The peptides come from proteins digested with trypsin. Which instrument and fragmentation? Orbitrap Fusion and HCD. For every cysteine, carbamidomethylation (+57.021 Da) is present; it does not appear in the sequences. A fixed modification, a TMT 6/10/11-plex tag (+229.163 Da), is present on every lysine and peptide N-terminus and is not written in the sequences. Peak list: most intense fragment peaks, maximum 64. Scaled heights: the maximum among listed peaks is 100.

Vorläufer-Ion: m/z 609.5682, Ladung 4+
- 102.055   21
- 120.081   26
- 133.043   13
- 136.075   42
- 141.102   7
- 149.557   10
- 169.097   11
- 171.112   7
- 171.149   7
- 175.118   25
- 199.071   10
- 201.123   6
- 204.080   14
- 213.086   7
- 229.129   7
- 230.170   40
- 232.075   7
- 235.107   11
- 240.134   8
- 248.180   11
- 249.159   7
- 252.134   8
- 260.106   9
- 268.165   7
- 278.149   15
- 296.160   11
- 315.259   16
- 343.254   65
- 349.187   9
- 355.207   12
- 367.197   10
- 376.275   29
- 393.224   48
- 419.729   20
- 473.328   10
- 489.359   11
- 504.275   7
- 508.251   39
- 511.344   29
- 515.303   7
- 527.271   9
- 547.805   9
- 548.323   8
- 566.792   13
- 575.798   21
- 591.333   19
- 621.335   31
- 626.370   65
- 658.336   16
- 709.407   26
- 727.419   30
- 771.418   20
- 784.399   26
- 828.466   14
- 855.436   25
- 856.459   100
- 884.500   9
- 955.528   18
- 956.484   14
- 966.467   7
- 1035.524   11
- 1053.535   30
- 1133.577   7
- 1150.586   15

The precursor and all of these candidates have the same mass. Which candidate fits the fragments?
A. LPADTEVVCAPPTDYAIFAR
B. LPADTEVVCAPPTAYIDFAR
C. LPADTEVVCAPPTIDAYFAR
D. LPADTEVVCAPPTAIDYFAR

Choice B (LPADTEVVCAPPTAYIDFAR). Per candidate, the matched b and y ions number 14 for A, 17 for B, 14 for C and 15 for D.

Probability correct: 99%
Labelled peaks:
y1 175.118
y3 393.224
y4 508.251
y5 621.335
y6 784.399
y7 855.436
y8 956.484
y9 1053.535
y9++ 527.271
y10 1150.586
y10++ 575.798
b1 343.254
b3 511.344
b4 626.370
b5 727.419
b6 856.459
b7 955.528
y2-NH3 229.129
y9-H2O 1035.524
y10-H2O++ 566.792
b5-H2O 709.407
a1 315.259
a6 828.466
PA-CO internal 141.102
PA internal 169.097
CA-CO internal 204.080
CA internal 232.075
AY internal 235.107
VC internal 260.106
PPT-H2O internal 278.149
PPT internal 296.160
APPT internal 367.197
imm. E 102.055
imm. F 120.081
imm. C(cam) 133.043
imm. Y 136.075
whole tag 230.170